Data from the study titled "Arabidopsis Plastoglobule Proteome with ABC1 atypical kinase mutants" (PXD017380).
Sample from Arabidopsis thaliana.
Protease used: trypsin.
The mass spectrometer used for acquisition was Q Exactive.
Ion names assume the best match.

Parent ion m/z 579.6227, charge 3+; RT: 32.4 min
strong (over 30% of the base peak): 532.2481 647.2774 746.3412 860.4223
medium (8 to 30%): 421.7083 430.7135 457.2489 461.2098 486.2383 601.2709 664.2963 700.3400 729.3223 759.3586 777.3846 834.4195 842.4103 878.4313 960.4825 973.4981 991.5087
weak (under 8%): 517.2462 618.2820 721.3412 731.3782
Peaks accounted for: 421.7083 (y8-NH3++) | 430.7135 (b8-H2O++) | 461.2098 (y4) | 517.2462 (b5-H2O) | 532.2481 (y5) | 647.2774 (y6) | 664.2963 (b6) | 729.3223 (y7-NH3) | 746.3412 (y7) | 759.3586 (b7-H2O) | 777.3846 (b7) | 842.4103 (y8-NH3) | 860.4223 (b8-H2O) | 878.4313 (b8) | 960.4825 (y9) | 973.4981 (b9-H2O) | 991.5087 (b9)
Potential peptides:
- EKGGYEITIVDAS(fo)NGR, unlikely